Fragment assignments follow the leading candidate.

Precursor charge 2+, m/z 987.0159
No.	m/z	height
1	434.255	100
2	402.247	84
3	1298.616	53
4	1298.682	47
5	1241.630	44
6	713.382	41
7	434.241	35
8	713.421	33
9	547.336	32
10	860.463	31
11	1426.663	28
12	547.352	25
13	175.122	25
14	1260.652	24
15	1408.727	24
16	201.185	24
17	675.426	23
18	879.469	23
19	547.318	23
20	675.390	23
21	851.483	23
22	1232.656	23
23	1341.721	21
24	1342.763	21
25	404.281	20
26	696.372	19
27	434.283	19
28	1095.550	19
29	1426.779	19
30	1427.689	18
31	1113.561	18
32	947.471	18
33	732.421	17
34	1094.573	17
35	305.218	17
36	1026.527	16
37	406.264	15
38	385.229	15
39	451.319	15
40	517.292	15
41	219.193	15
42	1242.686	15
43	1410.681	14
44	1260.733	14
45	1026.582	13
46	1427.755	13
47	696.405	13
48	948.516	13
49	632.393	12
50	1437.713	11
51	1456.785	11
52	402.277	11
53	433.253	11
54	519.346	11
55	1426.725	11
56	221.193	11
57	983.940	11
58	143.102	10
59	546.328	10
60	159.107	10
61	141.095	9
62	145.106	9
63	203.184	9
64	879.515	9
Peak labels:
* 175.12 = y1
* 402.25 = y3
* 406.26 = a1
* 434.26 = b1
* 519.35 = a2
* 547.34 = b2
* 675.39 = b3
* 696.37 = y6-NH3
* 713.38 = y6
* 732.42 = b4
* 860.46 = y7
* 1094.57 = y9
* 1232.66 = a8
* 1241.63 = y10
* 1260.65 = b8
* 1408.73 = y12-H2O
* 1426.73 = y12
* 1456.79 = b10
Assignment: [iTRAQ8plex]-EIQGFFSFPVDNLR
ID confidence: near certain, 99%
Elemental formula: C85[13C]7H137N22[15N]O25
Calculated monoisotopic mass: 1972.0361 Da
Error: -9.6 ppm
Bond coverage: 10 of 13
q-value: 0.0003
Observed mass: 1972.017 Da

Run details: Species: Felis catus. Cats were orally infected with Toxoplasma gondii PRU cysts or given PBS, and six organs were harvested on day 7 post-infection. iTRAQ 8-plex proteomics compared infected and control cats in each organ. Sample conditions: time: 7 days post-infection. Enzyme: trypsin. Acquisition was done on TripleTOF 5600.